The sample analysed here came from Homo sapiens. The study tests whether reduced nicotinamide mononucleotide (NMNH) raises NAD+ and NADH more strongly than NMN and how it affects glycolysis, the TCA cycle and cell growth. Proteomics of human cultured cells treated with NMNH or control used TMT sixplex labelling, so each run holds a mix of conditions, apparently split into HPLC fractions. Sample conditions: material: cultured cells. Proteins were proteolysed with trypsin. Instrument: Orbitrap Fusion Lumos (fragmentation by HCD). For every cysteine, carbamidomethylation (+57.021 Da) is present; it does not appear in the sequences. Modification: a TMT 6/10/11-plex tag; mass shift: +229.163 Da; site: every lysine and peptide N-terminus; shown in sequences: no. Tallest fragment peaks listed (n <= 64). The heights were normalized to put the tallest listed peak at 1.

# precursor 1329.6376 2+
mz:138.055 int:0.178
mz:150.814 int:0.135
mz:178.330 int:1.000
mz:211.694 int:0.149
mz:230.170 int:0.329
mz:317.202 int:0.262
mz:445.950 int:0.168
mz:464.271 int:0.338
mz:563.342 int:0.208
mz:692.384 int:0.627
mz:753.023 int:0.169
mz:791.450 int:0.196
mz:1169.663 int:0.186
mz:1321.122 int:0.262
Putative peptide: SFVEVNEEGTEAAAATAAIMMMR, 0.60; something unlisted, 0.40
Measured neutral mass: 2657.261 Da
Ions assigned: 317.20 = b1, 464.27 = b2, 563.34 = b3, 692.38 = b4, 791.45 = b5, 1321.12 = precursor-NH3++, 230.17 = cleaved tag